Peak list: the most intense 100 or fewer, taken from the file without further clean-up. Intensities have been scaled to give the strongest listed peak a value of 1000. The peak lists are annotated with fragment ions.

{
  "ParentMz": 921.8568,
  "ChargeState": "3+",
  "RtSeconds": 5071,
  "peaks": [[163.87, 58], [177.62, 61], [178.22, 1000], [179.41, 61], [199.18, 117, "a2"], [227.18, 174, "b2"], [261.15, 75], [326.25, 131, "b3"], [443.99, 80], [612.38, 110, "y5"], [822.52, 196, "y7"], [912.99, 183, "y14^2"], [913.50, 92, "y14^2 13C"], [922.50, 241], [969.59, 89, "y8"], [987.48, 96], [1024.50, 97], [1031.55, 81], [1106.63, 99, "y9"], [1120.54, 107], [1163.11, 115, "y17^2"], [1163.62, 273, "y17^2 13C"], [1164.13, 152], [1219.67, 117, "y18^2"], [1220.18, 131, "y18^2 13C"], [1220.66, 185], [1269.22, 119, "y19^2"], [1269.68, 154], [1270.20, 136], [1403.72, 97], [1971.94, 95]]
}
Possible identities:
* LIVIEEK(gg)DVVYK(gg)HFPIPLINR 35%
* anything else 65%
Measured neutral mass: 2762.549 Da

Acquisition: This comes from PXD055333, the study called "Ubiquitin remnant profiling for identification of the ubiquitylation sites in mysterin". The sample derives from Homo sapiens. Experimental condition: strain: HEK293T; material: cells; genotype: mysterin wild type overexpression; extract: K-ε-GG ubiquitin remnant peptide enrichment. Digestion: trypsin. Recorded with HCD fragmentation (instrument: Orbitrap Fusion Lumos).